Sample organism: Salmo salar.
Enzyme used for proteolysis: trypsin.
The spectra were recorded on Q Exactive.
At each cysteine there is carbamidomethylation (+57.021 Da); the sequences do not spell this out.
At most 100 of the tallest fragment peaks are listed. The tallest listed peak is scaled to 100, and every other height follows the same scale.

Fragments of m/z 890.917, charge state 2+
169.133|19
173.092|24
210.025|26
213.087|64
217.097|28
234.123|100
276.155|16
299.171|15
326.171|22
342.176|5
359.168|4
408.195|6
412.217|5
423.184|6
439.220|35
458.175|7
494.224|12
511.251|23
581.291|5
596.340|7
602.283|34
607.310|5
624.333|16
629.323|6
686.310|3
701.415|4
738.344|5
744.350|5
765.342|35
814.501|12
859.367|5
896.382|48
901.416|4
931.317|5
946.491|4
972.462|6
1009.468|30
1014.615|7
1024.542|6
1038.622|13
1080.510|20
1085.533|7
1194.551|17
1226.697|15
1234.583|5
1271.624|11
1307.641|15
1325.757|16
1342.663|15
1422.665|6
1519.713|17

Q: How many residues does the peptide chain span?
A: Length: 14 residues.

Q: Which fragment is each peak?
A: 276.155 (y2 +EK), 439.220 (y3 +Y), 602.283 (y4 +Y), 765.342 (y5 +Y), 896.382 (y6 +M), 1009.468 (y7 +L), 1080.510 (y8 +A), 1194.551 (y9 +N), 1307.641 (y10 +L), 1422.665 (y11 +D), 1519.713 (y12 +P), 359.168 (b3 +NFP), 234.123 (a2), 213.087 (internal PD), 299.171 (internal LNA), 326.171 (internal PDL), 408.195 (internal LMY), 458.175 (internal MYY), 511.251 (internal PDLNA), 624.333 (internal PDLNAL)

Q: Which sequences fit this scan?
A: NFPDLNALMYYYEK
P(correct): 99%

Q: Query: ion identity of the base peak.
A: You are looking at a2 at m/z 234.123, which corresponds to the first 2 residues (NF), charge 1+, minus CO.